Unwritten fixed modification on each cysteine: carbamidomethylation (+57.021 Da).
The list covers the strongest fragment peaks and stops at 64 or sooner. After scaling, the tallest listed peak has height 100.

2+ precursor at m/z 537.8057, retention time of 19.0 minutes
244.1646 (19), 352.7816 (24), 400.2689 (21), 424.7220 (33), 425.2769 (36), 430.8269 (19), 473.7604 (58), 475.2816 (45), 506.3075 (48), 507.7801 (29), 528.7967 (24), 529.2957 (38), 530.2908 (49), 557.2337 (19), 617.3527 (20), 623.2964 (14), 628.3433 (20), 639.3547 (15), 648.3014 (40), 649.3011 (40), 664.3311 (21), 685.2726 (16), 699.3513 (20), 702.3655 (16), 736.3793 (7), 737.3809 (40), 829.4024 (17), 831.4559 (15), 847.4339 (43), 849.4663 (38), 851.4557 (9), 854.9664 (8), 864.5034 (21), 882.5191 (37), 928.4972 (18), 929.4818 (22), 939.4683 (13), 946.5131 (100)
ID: KPLIM[+15.9949]MTPK
Confidence in the match: 0.55
Alternatives: KPLIMM[+15.9949]TPK (prob. 0.45)
Taxon: Brucella abortus
Fragment ions for the first candidate:
244.1646 19 y2
352.7816 24 ?
400.2689 21 ?
424.7220 33 ?
425.2769 36 ?
430.8269 19 ?
473.7604 58 y8(2+)
475.2816 45 ?
506.3075 48 ?
507.7801 29 ?
528.7967 24 p-H2O(2+)
529.2957 38 p-NH3(2+)
530.2908 49 ?
557.2337 19 ?
617.3527 20 ?
623.2964 14 y5
628.3433 20 ?
639.3547 15 ?
648.3014 40 ?
649.3011 40 ?
664.3311 21 ?
685.2726 16 ?
699.3513 20 ?
702.3655 16 ?
736.3793 7 y6
737.3809 40 ?
829.4024 17 ?
831.4559 15 b7
847.4339 43 ?
849.4663 38 y7
851.4557 9 ?
854.9664 8 ?
864.5034 21 b8-CH4SO
882.5191 37 y8-CH4SO
928.4972 18 b8
929.4818 22 y8-NH3
939.4683 13 ?
946.5131 100 y8

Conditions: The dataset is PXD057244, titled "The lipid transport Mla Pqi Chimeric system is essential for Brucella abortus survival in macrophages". The sample analysed here came from Brucella abortus. Experimental condition: material: cell lysate; extract: Strep-tag affinity pull-down of MpcA (MagStrep XT beads). The enzyme used for digestion was trypsin. MS used: timsTOF Pro.